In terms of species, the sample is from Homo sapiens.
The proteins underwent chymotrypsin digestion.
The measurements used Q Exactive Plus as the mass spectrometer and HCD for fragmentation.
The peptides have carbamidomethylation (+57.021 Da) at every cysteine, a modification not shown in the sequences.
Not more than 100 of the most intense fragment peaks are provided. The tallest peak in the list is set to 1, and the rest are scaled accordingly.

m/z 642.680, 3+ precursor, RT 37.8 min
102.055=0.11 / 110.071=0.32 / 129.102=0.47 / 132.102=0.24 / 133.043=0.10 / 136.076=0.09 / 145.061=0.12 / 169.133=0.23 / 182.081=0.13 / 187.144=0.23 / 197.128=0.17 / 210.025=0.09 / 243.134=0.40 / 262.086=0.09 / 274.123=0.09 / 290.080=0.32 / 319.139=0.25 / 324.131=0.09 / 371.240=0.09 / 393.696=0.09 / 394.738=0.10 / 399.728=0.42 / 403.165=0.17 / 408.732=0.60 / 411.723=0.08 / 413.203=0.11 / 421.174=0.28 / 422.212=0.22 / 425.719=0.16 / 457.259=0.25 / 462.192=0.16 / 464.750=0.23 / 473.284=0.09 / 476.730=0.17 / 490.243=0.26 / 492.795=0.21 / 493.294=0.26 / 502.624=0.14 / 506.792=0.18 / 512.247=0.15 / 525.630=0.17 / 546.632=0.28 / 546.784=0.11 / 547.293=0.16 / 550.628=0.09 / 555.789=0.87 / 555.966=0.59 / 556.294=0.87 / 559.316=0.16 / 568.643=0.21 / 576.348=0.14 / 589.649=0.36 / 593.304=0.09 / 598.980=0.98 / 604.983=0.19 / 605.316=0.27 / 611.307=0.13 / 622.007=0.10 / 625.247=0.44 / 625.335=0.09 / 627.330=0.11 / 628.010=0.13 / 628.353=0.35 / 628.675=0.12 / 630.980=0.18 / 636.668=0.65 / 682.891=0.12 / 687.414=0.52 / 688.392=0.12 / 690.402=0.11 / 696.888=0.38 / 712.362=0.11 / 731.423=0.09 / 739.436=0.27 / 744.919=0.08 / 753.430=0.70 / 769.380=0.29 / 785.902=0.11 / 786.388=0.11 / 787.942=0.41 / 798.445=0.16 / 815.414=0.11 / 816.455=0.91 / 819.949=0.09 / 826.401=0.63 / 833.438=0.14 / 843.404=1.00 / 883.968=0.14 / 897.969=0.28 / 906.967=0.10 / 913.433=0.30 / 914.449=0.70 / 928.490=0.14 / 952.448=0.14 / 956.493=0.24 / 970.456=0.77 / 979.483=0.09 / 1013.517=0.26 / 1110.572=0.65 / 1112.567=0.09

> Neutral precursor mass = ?
By the relation M = (m/z − 1.00728) × 3, M is 1925.018 Da.

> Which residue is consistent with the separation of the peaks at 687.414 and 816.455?
Gap 129.041: glutamate (E), residue mass 129.043.

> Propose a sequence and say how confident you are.
#1 TLRTSKEPVSRHLCEL (confidence 99%)

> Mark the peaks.
102.055 is immonium E; 110.071 is immonium H; 132.102 is y1; 133.043 is immonium C(cam); 187.144 is a2; 197.128 is b2-H2O; 243.134 is y2-H2O; 262.086 is internal CE-CO; 274.123 is internal LC; 290.080 is internal CE; 371.240 is b3; 399.728 is b7-H2O++; 403.165 is y3-H2O; 408.732 is b7++; 413.203 is internal EPVS; 421.174 is y3; 457.259 is b8++; 473.284 is internal RTSK; 506.792 is b9++; 546.784 is y9-H2O++; 555.789 is y9++; 556.294 is y9++ iso1; 559.316 is b5; 611.307 is y10-H2O++; 628.353 is b11++; 636.668 is p-H2O+++; 687.414 is b6; 690.402 is internal PVSRHL; 696.888 is b12++; 744.919 is b13-NH3++; 753.430 is b13++; 798.445 is b7-H2O; 816.455 is b7; 833.438 is b14++; 897.969 is b15++; 914.449 is y7; 1013.517 is y8; 1110.572 is y9

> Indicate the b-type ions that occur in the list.
b3, b5, b6, b7, b8, b9, b11, b12, b13, b14 and b15.

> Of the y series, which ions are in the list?
y1, y3, y7, y8 and y9.

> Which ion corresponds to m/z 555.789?
m/z 555.789, ion y9++, the last 9 residues (PVSRHLCEL), charge 2+.